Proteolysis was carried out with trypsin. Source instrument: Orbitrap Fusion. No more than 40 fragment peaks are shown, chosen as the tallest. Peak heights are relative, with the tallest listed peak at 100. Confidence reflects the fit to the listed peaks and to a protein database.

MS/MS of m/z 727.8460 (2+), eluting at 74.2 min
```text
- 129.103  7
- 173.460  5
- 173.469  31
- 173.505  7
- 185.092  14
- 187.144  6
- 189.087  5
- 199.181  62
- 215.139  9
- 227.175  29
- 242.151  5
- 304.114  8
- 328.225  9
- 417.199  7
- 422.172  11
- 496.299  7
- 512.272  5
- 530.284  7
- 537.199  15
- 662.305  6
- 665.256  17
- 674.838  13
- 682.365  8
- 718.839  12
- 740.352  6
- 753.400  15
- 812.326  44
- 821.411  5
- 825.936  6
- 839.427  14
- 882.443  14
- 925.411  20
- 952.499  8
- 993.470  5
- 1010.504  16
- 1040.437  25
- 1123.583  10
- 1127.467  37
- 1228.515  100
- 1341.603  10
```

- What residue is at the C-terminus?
  Residue: lysine (K).

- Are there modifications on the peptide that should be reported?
  Yes, the peptide carries carboxymethylation on C10.

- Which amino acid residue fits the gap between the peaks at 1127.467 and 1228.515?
  gap=101.048; residue=threonine (T); residue mass=101.048

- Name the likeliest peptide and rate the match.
  ILTSDIFQDC[+58.0055]NK 0.99

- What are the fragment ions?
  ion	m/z
y(3)	422.172
y(4)	537.199
y(5)	665.256
y(6)	812.326
y(7)	925.411
y(8)	1040.437
y(9)	1127.467
y(10)	1228.515
y(11)	1341.603
b(2)	227.175
b(3)	328.225
b(5)	530.284
y(1)-H2O	129.103
y(11)-H2O 2+	662.305
b(5)-H2O	512.272
a(2)	199.181
prec-H2O 2+	718.839
int LT-CO	187.144
int TS	189.087
int LT	215.139
int TSD	304.114
int LTSD	417.199

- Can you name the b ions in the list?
  b2, b3 and b5.